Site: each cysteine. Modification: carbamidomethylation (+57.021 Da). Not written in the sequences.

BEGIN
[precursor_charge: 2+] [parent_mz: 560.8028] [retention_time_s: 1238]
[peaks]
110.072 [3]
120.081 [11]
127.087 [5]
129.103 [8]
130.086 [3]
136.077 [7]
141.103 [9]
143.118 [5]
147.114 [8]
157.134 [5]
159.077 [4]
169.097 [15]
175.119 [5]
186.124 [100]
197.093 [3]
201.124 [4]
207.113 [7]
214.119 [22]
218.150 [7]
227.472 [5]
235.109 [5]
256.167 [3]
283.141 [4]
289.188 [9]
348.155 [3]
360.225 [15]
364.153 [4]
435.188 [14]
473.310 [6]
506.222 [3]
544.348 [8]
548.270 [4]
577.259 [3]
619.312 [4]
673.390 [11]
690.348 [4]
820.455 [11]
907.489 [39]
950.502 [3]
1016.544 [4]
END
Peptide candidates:
- NVSFEAIAAAK [0.99]
PTMs: none
Share of listed intensity explained: 78%
Backbone bonds with an ion: 9 of 10
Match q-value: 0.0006
Observed mass: 1119.591 Da
What each peak is: 147.114 [y1] | 218.150 [y2] | 289.188 [y3] | 360.225 [y4] | 473.310 [y5] | 544.348 [y6] | 673.390 [y7] | 820.455 [y8] | 907.489 [y9] | 214.119 [b2] | 577.259 [b5] | 129.103 [y1-H2O] | 130.086 [y1-NH3] | 201.124 [y2-NH3] | 197.093 [b2-NH3] | 283.141 [b3-H2O] | 186.124 [a2] | 207.113 [internal SF-CO] | 235.109 [internal SF] | 256.167 [internal AIA] | 348.155 [internal FEA] | 364.153 [internal SFE] | 435.188 [internal SFEA] | 120.081 [imm(F)]

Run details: Digest: trypsin. Recorded with HCD fragmentation (instrument: Q Exactive HF).